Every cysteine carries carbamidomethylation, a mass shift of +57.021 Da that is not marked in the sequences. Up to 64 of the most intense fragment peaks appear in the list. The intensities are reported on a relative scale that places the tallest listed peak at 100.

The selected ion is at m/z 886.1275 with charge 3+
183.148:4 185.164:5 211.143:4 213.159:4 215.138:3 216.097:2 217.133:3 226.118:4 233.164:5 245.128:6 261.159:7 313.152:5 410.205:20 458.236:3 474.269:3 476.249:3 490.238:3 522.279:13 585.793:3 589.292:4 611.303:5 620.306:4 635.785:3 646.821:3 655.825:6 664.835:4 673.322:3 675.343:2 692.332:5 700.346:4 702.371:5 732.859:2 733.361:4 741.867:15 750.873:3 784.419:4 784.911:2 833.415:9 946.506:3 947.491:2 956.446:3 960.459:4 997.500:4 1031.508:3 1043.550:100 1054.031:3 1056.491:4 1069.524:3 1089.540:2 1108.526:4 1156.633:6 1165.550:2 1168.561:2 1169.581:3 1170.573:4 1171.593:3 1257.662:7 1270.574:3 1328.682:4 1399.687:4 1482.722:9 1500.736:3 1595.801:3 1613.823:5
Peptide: VLSNLAHYGNTSAATIPLMLDEAVR (99%)
Modified residues: none; Elemental formula: C116H190N32O37S; Calculated mass: 2655.3690 Da; Intensity explained: 65%; Cleavages seen: 12 of 24; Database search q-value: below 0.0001; Order not shown by the fragments: V1-L2, S3-N10, S12-A13, E22-R25
Explained peaks: {"int(IP-CO)": 183.15, "a2": 185.16, "int(IP)": 211.14, "b2": 213.16, "int(TI)": 215.14, "int(NT)": 216.10, "y4": 474.27, "y9 2+": 522.28, "b11 2+": 585.79, "y5": 589.29, "b12-H2O 2+": 620.31, "b13-H2O 2+": 655.83, "b13 2+": 664.84, "b14 2+": 700.35, "y6": 702.37, "b15-H2O 2+": 741.87, "b15 2+": 750.87, "y7": 833.42, "y8": 946.51, "y9": 1043.55, "b10": 1069.52, "y10": 1156.63, "b11": 1170.57, "y11": 1257.66, "precursor 2+": 1328.68, "b14": 1399.69, "b15-H2O": 1482.72, "b15": 1500.74, "b16-H2O": 1595.80, "b16": 1613.82}

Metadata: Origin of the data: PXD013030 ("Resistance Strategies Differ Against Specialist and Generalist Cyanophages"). Conditions of this sample: organism: Synechococcus; treatment: cyanophage infection. Enzyme used for proteolysis: trypsin. Spectra from Q Exactive, fragmentation method HCD.